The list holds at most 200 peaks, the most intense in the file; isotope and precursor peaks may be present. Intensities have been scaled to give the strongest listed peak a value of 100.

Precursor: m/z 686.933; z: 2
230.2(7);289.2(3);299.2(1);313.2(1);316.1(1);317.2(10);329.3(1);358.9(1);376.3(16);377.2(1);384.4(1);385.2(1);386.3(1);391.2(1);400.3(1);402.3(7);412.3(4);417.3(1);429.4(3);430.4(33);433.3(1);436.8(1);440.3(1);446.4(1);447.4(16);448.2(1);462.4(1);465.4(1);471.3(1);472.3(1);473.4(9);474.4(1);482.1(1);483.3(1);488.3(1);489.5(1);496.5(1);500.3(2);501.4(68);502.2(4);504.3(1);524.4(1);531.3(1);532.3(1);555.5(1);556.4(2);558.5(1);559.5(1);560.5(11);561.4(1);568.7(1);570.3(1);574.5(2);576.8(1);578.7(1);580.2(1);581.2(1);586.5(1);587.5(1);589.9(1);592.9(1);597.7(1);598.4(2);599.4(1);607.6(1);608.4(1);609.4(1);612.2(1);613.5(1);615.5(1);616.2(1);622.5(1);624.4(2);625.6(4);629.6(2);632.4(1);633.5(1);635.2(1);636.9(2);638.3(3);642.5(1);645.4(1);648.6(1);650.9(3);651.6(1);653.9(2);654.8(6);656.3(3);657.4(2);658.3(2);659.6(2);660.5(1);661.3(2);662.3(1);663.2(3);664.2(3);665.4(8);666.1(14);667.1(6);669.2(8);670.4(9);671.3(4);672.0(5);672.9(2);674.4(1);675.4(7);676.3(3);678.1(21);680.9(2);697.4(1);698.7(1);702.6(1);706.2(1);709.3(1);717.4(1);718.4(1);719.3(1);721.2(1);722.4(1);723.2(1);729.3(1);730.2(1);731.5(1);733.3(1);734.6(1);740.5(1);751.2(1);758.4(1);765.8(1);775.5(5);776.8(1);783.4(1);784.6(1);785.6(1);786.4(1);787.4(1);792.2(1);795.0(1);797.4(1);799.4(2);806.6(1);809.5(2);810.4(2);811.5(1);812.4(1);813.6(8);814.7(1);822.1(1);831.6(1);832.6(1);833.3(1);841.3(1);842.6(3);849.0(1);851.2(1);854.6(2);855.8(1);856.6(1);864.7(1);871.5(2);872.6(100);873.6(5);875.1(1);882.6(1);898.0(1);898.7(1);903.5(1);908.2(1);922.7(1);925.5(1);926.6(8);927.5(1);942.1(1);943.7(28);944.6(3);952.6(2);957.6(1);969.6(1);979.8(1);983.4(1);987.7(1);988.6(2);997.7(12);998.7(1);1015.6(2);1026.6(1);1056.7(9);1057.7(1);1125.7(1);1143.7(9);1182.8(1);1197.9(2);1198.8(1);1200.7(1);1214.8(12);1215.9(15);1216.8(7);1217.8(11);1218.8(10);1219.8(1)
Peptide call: (tmt)-SLAPSQLAK(tmt) [0.99]
Formula: C56[13C]8H111N13[15N]2O17
Explained intensity: 55%
Bonds covered: 7 of 8
Species: Homo sapiens
Residues whose order the peaks leave open: S5-Q6
Assignments:
ion	m/z
a1	289.2
b1	317.2
y1	376.3
y1+i	377.2
a2	402.3
b2-H2O	412.3
y2-H2O	429.4
b2	430.4
y2	447.4
y2+i	448.2
a3	473.4
b3	501.4
b3+i	502.2
y3	560.5
y3+i	561.4
precursor-H2O(2+)	678.1
y5	775.5
b6	813.6
b6+i	814.7
y6-H2O	854.6
y6-H2O+i	855.8
y6	872.6
y6+i	873.6
b7	926.6
b7+i	927.5
y7	943.7
y7+i	944.6
b8	997.7
b8+i	998.7
y8	1056.7
y8+i	1057.7

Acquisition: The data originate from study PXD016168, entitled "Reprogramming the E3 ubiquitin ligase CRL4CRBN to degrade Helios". Species sampled: Homo sapiens. The sample: run type: fraction series; strain: Jurkat; material: cells; health: T-cell acute lymphoblastic leukemia cell line; time: 4 hours; tmt channels: vehicle (DMSO) x3, ALV1 1 µM, ALV2 1 µM; fraction: 20. Peptides were produced with trypsin as the protease. Note that the data were acquired on Orbitrap Fusion Lumos with CID fragmentation. Expect fragment mass errors of up to 0.5 m/z.